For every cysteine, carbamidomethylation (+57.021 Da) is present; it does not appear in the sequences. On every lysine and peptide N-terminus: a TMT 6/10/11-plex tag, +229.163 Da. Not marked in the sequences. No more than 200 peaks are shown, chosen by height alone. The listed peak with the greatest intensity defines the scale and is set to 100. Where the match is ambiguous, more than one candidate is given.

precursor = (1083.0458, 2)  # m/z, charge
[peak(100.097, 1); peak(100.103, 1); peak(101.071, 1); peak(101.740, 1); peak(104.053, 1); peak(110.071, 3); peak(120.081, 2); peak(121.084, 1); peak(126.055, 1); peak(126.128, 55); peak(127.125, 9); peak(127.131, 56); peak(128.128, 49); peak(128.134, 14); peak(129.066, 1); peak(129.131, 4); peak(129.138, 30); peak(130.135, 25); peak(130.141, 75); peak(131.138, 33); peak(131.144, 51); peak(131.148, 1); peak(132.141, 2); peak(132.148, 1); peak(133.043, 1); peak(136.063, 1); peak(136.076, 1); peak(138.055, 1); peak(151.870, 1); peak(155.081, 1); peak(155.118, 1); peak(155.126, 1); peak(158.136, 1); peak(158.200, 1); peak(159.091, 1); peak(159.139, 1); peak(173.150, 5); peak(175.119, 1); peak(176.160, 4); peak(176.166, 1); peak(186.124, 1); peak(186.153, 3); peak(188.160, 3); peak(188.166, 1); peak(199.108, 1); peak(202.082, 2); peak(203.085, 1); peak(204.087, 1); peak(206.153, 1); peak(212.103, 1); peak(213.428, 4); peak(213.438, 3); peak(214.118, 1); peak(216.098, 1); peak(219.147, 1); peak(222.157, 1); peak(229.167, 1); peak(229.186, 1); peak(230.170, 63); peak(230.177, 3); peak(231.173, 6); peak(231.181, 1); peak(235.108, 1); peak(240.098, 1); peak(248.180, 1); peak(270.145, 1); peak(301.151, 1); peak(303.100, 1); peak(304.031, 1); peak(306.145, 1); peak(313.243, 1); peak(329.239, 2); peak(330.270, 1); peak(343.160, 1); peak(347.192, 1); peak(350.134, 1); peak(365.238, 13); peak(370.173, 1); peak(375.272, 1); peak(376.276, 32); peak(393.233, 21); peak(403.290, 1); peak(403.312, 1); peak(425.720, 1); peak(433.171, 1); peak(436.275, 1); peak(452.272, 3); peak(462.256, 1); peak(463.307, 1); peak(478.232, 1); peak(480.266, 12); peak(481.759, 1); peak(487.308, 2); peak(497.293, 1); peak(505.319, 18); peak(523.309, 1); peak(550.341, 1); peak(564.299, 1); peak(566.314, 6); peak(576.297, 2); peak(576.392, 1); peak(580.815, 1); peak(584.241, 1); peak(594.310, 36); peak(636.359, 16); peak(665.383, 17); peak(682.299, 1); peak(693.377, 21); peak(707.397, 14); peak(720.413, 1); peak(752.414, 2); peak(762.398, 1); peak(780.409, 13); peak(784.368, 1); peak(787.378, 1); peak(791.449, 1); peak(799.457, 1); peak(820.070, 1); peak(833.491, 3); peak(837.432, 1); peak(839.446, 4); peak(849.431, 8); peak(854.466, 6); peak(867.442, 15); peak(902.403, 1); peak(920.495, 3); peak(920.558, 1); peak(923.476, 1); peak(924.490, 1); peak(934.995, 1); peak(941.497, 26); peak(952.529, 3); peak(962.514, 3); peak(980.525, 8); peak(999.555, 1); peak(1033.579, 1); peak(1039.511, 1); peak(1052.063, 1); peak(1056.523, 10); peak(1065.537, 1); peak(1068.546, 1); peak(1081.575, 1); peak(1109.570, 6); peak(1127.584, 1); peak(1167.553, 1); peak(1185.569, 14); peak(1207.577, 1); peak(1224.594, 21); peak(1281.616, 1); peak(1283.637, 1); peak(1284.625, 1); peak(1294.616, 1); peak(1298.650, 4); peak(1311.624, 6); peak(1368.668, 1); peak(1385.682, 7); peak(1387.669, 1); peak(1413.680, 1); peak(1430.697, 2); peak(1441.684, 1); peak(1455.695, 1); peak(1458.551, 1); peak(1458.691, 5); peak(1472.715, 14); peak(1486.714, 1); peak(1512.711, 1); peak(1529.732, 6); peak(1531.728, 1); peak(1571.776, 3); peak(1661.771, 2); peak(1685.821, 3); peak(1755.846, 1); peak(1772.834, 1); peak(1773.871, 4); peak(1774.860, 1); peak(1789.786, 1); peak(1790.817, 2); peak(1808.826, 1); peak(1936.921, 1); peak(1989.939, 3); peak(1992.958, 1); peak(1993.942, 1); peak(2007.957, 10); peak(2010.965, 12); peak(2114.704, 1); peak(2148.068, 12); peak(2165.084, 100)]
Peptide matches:
1. YSNVSSIEDSFAMEK - 99%
Modifications: only the fixed ones | Mass error: +0.3 ppm | Bond coverage: 14 of 14 | From protein: Zinc finger protein 185 (ZNF185, O15231) | Residues: 597-611 | Order not fixed by the main ion series: none
Fragment ions:
104.053  M immonium
120.081  F immonium
121.084  F immonium isotope
126.128  tag reporter
127.125  tag reporter
127.131  tag reporter
128.128  tag reporter
128.134  tag reporter
129.131  tag reporter
129.138  tag reporter
130.135  tag reporter
130.141  tag reporter
131.138  tag reporter
131.144  tag reporter
131.148  tag reporter
132.141  tag reporter isotope
132.148  tag reporter isotope
136.076  Y immonium
186.124  int. NV-CO
202.082  int. SN
203.085  int. AM
214.118  int. NV
230.170  intact tag
231.173  intact tag isotope
235.108  int. SF
301.151  int. SNV
306.145  int. SFA
350.134  int. DSF
365.238  a1
376.276  y1
393.233  b1
452.272  a2
462.256  b2-H2O
480.266  b2
487.308  y2-H2O
505.319  y2
566.314  a3
576.297  b3-H2O
594.310  b3
636.359  y3
665.383  a4
693.377  b4
707.397  y4
752.414  a5
762.398  b5-H2O
780.409  b5
837.432  y5-NH3
839.446  a6
849.431  b6-H2O
854.466  y5
867.442  b6
941.497  y6
952.529  a7
962.514  b7-H2O
980.525  b7
1056.523  y7
1081.575  a8
1109.570  b8
1167.553  y8-H2O
1185.569  y8
1207.577  b9-NH3
1224.594  b9
1281.616  y9-NH3
1283.637  a10
1298.650  y9
1311.624  b10
1385.682  y10
1430.697  a11
1455.695  y11-NH3
1458.691  b11
1472.715  y11
1512.711  b12-NH3
1529.732  b12
1571.776  y12
1685.821  y13
1755.846  y14-NH3
2165.084  parent

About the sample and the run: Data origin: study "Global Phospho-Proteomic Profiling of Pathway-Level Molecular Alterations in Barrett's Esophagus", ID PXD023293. The sample was prepared from Homo sapiens. The sample: material: esophageal biopsy; multiplexed: Barrett's esophagus, paired adjacent normal and non-Barrett's control biopsies. For digestion, trypsin was used. MS used: Q Exactive HF-X. Processing: isotope clusters collapsed and converted to charge 1; other peaks left as measured.